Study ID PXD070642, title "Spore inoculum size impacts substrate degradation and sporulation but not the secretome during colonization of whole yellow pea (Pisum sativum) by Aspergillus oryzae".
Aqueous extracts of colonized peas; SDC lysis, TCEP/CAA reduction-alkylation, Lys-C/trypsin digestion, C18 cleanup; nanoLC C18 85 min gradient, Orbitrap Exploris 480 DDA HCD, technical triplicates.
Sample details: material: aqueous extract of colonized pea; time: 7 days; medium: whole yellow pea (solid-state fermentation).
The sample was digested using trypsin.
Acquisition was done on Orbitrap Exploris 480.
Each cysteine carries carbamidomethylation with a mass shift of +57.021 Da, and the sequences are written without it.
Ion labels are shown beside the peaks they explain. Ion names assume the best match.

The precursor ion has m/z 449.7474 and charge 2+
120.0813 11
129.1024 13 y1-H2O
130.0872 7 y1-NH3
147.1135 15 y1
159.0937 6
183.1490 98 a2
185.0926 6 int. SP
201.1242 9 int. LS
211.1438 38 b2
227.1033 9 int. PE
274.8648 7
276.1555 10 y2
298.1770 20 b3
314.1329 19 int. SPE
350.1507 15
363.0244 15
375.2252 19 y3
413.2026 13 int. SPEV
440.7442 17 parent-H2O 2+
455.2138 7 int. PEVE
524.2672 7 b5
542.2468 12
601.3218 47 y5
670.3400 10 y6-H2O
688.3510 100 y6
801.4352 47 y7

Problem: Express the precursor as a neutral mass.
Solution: 897.480 Da, where the mass equals 2 times (m/z − 1.00728).

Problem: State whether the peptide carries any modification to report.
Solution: No.

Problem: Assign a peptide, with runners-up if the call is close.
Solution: PLSPEVEK
Assignment confidence: 99%
Close rivals: none close

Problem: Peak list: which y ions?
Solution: y1, y2, y3, y5, y6 and y7.